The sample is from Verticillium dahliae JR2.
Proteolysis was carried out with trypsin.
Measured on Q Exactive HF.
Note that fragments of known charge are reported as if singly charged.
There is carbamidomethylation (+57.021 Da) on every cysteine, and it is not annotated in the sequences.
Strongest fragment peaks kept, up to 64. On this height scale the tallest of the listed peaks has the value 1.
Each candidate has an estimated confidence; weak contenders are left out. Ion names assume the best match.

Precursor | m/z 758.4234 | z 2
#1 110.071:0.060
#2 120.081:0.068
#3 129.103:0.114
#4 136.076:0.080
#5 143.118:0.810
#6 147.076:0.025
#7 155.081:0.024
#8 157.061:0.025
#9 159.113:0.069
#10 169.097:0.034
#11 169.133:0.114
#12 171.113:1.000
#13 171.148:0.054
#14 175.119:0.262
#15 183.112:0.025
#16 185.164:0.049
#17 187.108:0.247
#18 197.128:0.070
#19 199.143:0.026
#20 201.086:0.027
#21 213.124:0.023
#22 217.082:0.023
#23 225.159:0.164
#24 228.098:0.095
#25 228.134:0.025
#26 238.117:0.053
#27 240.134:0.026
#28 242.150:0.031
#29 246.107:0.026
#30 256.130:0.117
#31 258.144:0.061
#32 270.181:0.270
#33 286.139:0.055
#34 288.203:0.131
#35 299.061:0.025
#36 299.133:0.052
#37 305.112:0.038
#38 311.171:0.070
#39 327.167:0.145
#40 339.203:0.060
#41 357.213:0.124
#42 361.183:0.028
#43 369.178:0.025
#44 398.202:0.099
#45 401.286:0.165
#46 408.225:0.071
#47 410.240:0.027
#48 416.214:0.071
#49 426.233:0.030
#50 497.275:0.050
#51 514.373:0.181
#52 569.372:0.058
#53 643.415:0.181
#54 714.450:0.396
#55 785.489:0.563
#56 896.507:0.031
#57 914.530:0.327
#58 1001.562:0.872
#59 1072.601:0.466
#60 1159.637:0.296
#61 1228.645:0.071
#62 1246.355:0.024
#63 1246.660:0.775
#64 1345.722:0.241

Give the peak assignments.
y1: 175.119
y2: 288.203
y3: 401.286
y4: 514.373
y5: 643.415
y6: 714.450
y7: 785.489
y8: 914.530
y9: 1001.562
y10: 1072.601
y11: 1159.637
y12: 1246.660
y13: 1345.722
b2: 171.113
b3: 270.181
b4: 357.213
b13: 1228.645
b4-H2O: 339.203
b5-H2O: 426.233
b6-H2O: 497.275
a2: 143.118
VS-CO internal: 159.113
VS-H2O internal: 169.097
VV-CO internal: 171.148
VS internal: 187.108
VV internal: 199.143
EA internal: 201.086
SE internal: 217.082
SSA-H2O internal: 228.098
SSA internal: 246.107

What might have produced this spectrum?
  AVVSSASEAAELLLR [secure, 99%]

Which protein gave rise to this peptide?
CCT-beta (BJF96_g10268, A0A2J8BNP5), residues 501 to 515.

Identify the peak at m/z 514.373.
The signal at m/z 514.373 corresponds to y4, namely the last 4 residues (LLLR), charge 1+.

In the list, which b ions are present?
b2, b3, b4 and b13.

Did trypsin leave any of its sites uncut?
None present.